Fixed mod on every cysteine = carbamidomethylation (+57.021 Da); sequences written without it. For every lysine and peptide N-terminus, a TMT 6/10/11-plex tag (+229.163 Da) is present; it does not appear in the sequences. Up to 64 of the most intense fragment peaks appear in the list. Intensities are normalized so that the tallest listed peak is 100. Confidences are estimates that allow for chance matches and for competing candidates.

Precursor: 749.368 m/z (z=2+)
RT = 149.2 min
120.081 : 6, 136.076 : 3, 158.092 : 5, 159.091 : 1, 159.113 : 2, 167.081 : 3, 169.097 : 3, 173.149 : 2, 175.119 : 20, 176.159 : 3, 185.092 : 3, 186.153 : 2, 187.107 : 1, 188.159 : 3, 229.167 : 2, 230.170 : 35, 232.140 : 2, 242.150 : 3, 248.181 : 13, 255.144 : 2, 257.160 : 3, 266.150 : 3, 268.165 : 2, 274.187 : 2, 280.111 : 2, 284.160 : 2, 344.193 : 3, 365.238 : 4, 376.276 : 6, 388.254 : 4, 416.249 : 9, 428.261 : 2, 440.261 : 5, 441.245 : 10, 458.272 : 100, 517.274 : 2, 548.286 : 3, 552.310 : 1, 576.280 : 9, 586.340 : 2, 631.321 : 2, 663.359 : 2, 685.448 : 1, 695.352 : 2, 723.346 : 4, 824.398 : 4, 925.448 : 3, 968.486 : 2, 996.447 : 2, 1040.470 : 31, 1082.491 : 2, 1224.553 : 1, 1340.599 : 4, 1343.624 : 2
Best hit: WCFTTDPSVR
Match confidence: 0.99
Modifications: only the fixed ones
Elemental formula: C64[13C]4H101N16[15N]O19S
Calculated monoisotopic mass: 1496.7285 Da
Share of listed intensity explained: 80%
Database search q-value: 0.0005
Protein's organism: Homo sapiens
Neutral mass: 1496.721 Da
Peptide ends: one end was not made by the enzyme
Fragment matches: imm(F) at 120.08, y1-NH3 at 158.09, imm(W) at 159.09, internal-SV-CO at 159.11, internal-PS-H2O at 167.08, internal-SV-H2O at 169.10, y1 at 175.12, internal-PS at 185.09, internal-SV at 187.11, cleaved tag at 230.17, y2-NH3 at 257.16, internal-PSV-H2O at 266.15, y2 at 274.19, internal-PSV at 284.16, y3-NH3 at 344.19, a1 at 388.25, b1 at 416.25, y4-H2O at 440.26, y4-NH3 at 441.25, y4 at 458.27, a2 at 548.29, b2 at 576.28, a3 at 695.35, b3 at 723.35, b4 at 824.40, b5 at 925.45, b6 at 1040.47, y9 at 1082.49, b8 at 1224.55

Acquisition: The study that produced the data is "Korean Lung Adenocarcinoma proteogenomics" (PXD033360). The analysed material came from Homo sapiens. Recorded for this sample: material: lung tissue; clinical group: never-smoker lung adenocarcinoma without EGFR or ALK alteration; extract: tryptic peptides, high-pH reversed-phase fraction, global proteome; fraction: 11. Protease: trypsin. The measurements used Q Exactive as the mass spectrometer and HCD for fragmentation.